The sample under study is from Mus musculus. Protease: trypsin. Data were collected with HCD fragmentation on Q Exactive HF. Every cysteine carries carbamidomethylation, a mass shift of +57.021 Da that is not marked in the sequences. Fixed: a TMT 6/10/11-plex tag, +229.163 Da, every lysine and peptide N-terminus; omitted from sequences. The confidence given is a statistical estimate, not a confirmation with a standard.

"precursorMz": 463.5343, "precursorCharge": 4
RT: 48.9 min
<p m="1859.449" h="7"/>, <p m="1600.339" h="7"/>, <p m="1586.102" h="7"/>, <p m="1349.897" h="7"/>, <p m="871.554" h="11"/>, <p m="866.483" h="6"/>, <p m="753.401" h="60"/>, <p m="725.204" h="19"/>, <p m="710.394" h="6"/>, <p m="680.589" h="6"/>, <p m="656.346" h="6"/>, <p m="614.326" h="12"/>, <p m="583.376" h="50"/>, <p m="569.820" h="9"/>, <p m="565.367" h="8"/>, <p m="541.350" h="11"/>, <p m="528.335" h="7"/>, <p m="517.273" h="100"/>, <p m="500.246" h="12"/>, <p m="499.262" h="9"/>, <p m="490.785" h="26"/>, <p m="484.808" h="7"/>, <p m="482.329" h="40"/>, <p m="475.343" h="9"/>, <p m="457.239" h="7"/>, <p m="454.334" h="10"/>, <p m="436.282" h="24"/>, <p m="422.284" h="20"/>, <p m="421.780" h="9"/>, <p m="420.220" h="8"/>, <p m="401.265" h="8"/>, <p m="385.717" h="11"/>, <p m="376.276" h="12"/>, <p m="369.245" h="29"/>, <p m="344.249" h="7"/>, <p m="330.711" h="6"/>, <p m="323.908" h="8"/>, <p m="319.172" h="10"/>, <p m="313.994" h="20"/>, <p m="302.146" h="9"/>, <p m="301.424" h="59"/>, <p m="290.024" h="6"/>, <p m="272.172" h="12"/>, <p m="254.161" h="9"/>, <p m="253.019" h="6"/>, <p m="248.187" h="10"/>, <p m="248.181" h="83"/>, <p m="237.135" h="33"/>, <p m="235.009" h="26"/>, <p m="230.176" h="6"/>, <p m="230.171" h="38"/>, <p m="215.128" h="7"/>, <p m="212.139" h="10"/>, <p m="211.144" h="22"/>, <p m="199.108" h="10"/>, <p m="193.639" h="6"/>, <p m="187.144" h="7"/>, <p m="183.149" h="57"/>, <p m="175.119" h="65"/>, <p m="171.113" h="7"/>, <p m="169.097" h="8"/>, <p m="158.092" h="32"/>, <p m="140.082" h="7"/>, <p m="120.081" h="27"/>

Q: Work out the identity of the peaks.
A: 158.092 y1-NH3 | 169.097 internal AP | 171.113 internal PT-CO | 175.119 y1 | 183.149 internal PL-CO | 193.639 b1 2+ | 199.108 internal PT | 211.144 internal PL | 230.171 cleaved tag | 254.161 internal PR | 302.146 y3-NH3 | 319.172 y3 | 385.717 y7 2+ | 420.220 y4 | 436.282 b6 2+ | 482.329 b2-NH3 | 484.808 b7 2+ | 490.785 y9 2+ | 499.262 y5-H2O | 500.246 y5-NH3 | 517.273 y5 | 541.350 b8 2+ | 569.820 y11 2+ | 583.376 b3-NH3 | 656.346 y6-NH3 | 753.401 y7-NH3 | 866.483 y8-NH3 | 871.554 b6

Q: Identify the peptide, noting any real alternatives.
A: RLTISAPLPRPTSGR 0.99